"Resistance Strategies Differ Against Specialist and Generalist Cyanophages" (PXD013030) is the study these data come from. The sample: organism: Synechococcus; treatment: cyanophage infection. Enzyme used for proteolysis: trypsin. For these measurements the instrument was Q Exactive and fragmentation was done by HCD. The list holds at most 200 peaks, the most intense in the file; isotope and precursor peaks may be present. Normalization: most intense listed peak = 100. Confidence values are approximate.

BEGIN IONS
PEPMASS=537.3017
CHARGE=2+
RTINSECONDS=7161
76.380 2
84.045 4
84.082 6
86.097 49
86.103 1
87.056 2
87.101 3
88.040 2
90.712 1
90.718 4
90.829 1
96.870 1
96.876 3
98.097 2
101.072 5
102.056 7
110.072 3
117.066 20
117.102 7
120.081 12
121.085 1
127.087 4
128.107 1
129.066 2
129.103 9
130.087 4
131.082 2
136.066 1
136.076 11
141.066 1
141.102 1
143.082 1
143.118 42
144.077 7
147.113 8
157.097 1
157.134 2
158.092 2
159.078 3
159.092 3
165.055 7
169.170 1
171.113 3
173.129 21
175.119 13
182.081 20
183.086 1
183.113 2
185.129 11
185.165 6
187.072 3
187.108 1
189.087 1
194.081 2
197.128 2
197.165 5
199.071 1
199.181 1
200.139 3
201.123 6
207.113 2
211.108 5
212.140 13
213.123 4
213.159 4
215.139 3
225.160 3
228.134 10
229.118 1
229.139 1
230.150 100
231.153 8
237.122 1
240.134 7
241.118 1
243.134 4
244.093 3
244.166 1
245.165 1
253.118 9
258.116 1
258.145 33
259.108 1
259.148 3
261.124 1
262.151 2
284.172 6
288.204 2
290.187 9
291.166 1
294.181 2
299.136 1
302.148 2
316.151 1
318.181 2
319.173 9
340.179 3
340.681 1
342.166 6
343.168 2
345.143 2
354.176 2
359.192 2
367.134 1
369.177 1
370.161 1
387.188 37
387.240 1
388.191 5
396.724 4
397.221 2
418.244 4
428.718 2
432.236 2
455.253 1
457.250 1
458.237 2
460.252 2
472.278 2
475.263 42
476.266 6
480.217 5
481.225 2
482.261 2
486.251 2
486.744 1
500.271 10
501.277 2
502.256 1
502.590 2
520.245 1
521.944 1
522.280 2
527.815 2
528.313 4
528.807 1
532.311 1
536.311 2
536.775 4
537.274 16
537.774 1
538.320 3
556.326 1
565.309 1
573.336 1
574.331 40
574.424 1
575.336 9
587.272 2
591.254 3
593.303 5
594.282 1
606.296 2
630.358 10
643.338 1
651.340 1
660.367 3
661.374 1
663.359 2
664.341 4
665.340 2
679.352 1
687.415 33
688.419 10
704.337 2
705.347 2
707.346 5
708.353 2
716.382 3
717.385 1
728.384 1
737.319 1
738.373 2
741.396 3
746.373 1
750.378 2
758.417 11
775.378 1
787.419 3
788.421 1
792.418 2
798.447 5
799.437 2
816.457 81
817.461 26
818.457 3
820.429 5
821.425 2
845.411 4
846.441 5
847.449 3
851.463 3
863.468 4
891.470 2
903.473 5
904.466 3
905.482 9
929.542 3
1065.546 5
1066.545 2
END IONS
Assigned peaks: 175.12 -> y1 | 262.15 -> y2 | 319.17 -> y3 | 418.24 -> y4 | 475.26 -> y5 | 574.33 -> y6 | 687.42 -> y7 | 816.46 -> y8 | 929.54 -> y9 | 258.15 -> b2 | 387.19 -> b3 | 500.27 -> b4 | 158.09 -> y1-NH3 | 302.15 -> y3-NH3 | 457.25 -> y5-H2O | 458.24 -> y5-NH3 | 556.33 -> y6-H2O | 798.45 -> y8-H2O | 799.44 -> y8-NH3 | 240.13 -> b2-H2O | 369.18 -> b3-H2O | 482.26 -> b4-H2O | 117.07 -> a1 | 230.15 -> a2 | 359.19 -> a3 | 472.28 -> a4 | 129.10 -> VG-CO internal | 157.10 -> VG internal | 185.17 -> IV-CO internal | 213.16 -> IV internal | 215.14 -> LE-CO internal | 243.13 -> LE internal | 84.05 -> imm. E-H2O | 86.10 -> imm. L/I | 102.06 -> imm. E | 87.10 -> imm. L/I iso1 | 231.15 -> a2 iso1 | 259.15 -> b2 iso1 | 388.19 -> b3 iso1 | 476.27 -> y5 iso1 | 501.28 -> b4 iso1 | 575.34 -> y6 iso1 | 688.42 -> y7 iso1 | 817.46 -> y8 iso1
Match: (+57.02)-SLEIVGVGSR
Match confidence: probable, 85%
Modifications: carbamidomethylation on the N-terminus; Calculated mass: 1072.5877 Da; Share of listed intensity explained: 53%; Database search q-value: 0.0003; Measured neutral mass: 1072.589 Da; Residues whose order the peaks leave open: none